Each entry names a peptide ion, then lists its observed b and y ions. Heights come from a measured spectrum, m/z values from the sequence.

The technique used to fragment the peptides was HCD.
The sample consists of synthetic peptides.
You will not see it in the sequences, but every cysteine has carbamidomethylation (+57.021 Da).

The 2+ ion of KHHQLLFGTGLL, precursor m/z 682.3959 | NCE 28
560.3065: 100 "b10^2+"
616.8486: 82 "b11^2+"
757.4468: 23 "b6"
531.7958: 22 "b9^2+"
904.5152: 20 "b7"
1119.6058: 17 "b10"
266.1612: 16 "b2"
245.1860: 15 "y2"
607.3450: 13 "y6"
644.3627: 12 "b5"
403.2201: 9 "b3"
961.5366: 9 "b8"
132.1019: 7 "y1"
452.7612: 7 "b7^2+"
460.2766: 7 "y5"
531.2786: 7 "b4"
1098.6306: 7 "y10"
481.2720: 6 "b8^2+"
720.4291: 5 "y7"
1062.5844: 5 "b9"
302.2074: 4 "y3"
1232.6898: 4 "b11"
833.5131: 2 "y8"
1235.6896: 2 "y11"
618.3484: 1 "y11^2+"

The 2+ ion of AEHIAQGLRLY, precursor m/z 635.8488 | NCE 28
820.4676: 100 "y7"
535.8089: 76 "y9^2+"
338.1459: 61 "b3"
933.5516: 43 "y8"
749.4304: 25 "y6"
451.2299: 23 "b4"
621.3719: 22 "y5"
488.7698: 17 "b9^2+"
522.2671: 15 "b5"
545.3118: 14 "b10^2+"
650.3256: 8 "b6"
1070.6106: 7 "y9"
600.3302: 6 "y10^2+"
182.0812: 3 "y1"
707.3471: 3 "b7"
201.0870: 2 "b2"
564.3504: 2 "y4"
295.1652: 1 "y2"

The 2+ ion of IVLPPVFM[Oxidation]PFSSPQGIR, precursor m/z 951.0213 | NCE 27
788.4030: 100 "y14^2+"
844.9451: 12 "y15^2+"
213.1598: 7 "b2"
988.5211: 4 "y9"
1575.7988: 3 "y14"
326.2438: 2 "b3"
739.8766: 2 "y13^2+"
913.5215: 2 "b8"
1135.5564: 2 "y10"
1282.6249: 2 "y11"
1478.7461: 2 "y13"

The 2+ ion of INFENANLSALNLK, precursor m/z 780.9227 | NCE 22
667.3591: 100 "y12^2+"
228.1343: 96 "b2"
645.3930: 94 "y6"
1057.6000: 94 "y10"
872.5200: 87 "y8"
1333.7111: 78 "y12"
1186.6426: 63 "y11"
943.5571: 54 "y9"
374.2398: 46 "y3"
375.2027: 43 "b3"
758.4771: 41 "y7"
724.3806: 35 "y13^2+"
504.2453: 33 "b4"
558.3610: 31 "y5"
487.3239: 26 "y4"
689.3253: 24 "b6"
1187.6055: 24 "b11"
260.1969: 22 "y2"
916.4523: 22 "b8"
147.1128: 19 "y1"
618.2882: 17 "b5"
803.3682: 13 "b7"
1074.5215: 7 "b10"
1414.7325: 7 "b13"
1003.4843: 6 "b9"
1301.6484: 6 "b12"
1447.7540: 6 "y13"
529.3036: 2 "y10^2+"

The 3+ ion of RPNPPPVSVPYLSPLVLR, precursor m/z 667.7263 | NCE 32
1057.6405: 100 "y9"
944.5312: 60 "b9"
797.5244: 51 "y7"
684.4403: 50 "y6"
233.1321: 43 "b4^2+"
845.4628: 36 "b8"
529.3239: 34 "y9^2+"
597.4083: 33 "y5"
960.5877: 28 "y8"
281.6584: 18 "b5^2+"
758.4308: 11 "b7"
254.1611: 10 "b2"
330.1848: 10 "b6^2+"
368.2041: 10 "b3"
423.2350: 7 "b8^2+"
175.1190: 5 "y1"
465.2568: 4 "b4"
472.7693: 3 "b9^2+"
521.2957: 3 "b10^2+"
288.2030: 2 "y2"
299.2078: 2 "y5^2+"
387.2714: 2 "y3"
500.3555: 2 "y4"
1204.6473: 2 "b11"
1243.7408: 2 "y11"
379.7190: 1 "b7^2+"
562.3096: 1 "b5"
578.8581: 1 "y10^2+"

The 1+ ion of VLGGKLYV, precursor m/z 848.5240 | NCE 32
568.3817: 100 "b6"
455.2976: 46 "b5"
731.4450: 42 "b7"
213.1598: 18 "b2"
327.2027: 13 "b4"
636.3715: 11 "y6"
270.1812: 9 "b3"
522.3286: 9 "y4"
749.4556: 9 "y7"
579.3501: 4 "y5"
281.1496: 3 "y2"

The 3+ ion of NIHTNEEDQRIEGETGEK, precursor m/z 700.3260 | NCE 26
573.7911: 100 "y10^2+"
936.4219: 64 "y16^2+"
867.8925: 55 "y15^2+"
953.3959: 27 "b8"
365.1932: 18 "b3"
817.3687: 18 "y14^2+"
976.9327: 9 "b17^2+"

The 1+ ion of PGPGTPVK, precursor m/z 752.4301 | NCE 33
343.2340: 100 "y3"
598.3559: 66 "y6"
410.2034: 45 "b5"
655.3774: 32 "y7"
309.1557: 21 "b4"
155.0815: 18 "b2"
606.3246: 18 "b7"
147.1128: 16 "y1"
444.2816: 13 "y4"
246.1812: 8 "y2"
507.2562: 5 "b6"
252.1343: 3 "b3"
501.3031: 3 "y5"

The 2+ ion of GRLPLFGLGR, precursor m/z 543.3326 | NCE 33
759.4512: 100 "y7"
872.5353: 50 "y8"
214.1299: 39 "b2"
175.1190: 30 "y1"
741.4406: 28 "b7"
549.3143: 24 "y5"
380.2292: 22 "y7^2+"
854.5247: 18 "b8"
911.5461: 18 "b9"
662.3984: 15 "y6"
327.2139: 14 "b3"
402.2459: 14 "y4"
537.3508: 10 "b5"
684.4191: 10 "b6"
436.7713: 5 "y8^2+"
514.8218: 5 "y9^2+"
232.1404: 4 "y2"
345.2245: 3 "y3"
371.2239: 3 "b7^2+"

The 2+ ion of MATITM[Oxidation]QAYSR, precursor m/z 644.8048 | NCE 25
872.3931: 100 "y7"
543.7661: 39 "y9^2+"
304.1326: 31 "b3"
771.3454: 28 "y6"
985.4772: 25 "y8"
1086.5248: 25 "y9"
203.0849: 22 "b2"
436.7002: 19 "y7^2+"
425.2143: 18 "y3"
624.3100: 18 "y5"
262.1510: 15 "y2"
496.2514: 14 "y4"
579.2846: 10 "y10^2+"
493.2422: 8 "y8^2+"
1157.5619: 7 "y10"
417.2166: 6 "b4"
175.1190: 5 "y1"
518.2643: 4 "b5"
864.3954: 3 "b8"
665.2997: 2 "b6"
793.3583: 2 "b7"
386.1763: 1 "y6^2+"

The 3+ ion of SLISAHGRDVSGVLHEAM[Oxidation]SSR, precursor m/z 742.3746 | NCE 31
956.4581: 100 "y18^2+"
201.1234: 93 "b2"
417.1822: 80 "y7^2+"
640.3413: 80 "b13^2+"
590.8071: 73 "b12^2+"
696.2981: 73 "y6"
833.3571: 73 "y7"
175.1190: 47 "y1"
567.2555: 47 "y5"
696.8834: 40 "b14^2+"
877.4236: 40 "y16^2+"
473.7242: 33 "y8^2+"
946.4411: 33 "y8"
1013.0002: 33 "y19^2+"
1392.7594: 33 "b14"
765.4128: 27 "b15^2+"
912.9421: 27 "y17^2+"
937.4850: 27 "b9"
349.1830: 20 "y3"
469.2462: 20 "b9^2+"
829.9341: 20 "b16^2+"
314.2074: 13 "b3"
562.2964: 13 "b11^2+"
808.8941: 13 "y15^2+"
1180.6069: 13 "b12"
1189.5630: 13 "y11"
401.2395: 7 "b4"
518.7803: 7 "b10^2+"

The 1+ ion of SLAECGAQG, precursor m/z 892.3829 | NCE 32
272.1605: 100 "b3"
492.1871: 95 "y5"
201.1234: 88 "b2"
204.0979: 77 "y2"
401.2031: 76 "b4"
689.2923: 40 "b7"
618.2552: 31 "b6"
561.2337: 27 "b5"
275.1350: 16 "y3"
692.2668: 15 "y7"
332.1565: 14 "y4"
621.2297: 13 "y6"
817.3509: 12 "b8"

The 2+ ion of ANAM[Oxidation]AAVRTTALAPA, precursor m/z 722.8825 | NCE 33
187.1077: 100 "y2"
1258.6572: 31 "b13"
258.1448: 15 "y3"
1259.6776: 15 "y13"
1187.6201: 13 "b12"
1074.5360: 9 "b11"
1188.6405: 8 "y12"
186.0873: 5 "b2"
257.1244: 5 "b3"
970.5680: 5 "y10"
537.7717: 4 "b11^2+"
1041.6051: 4 "y11"
502.2531: 3 "b10^2+"
687.3639: 3 "y14^2+"
1003.4990: 3 "b10"
404.1598: 2 "b4"
451.7293: 2 "b9^2+"
800.4625: 2 "y8"
899.5309: 2 "y9"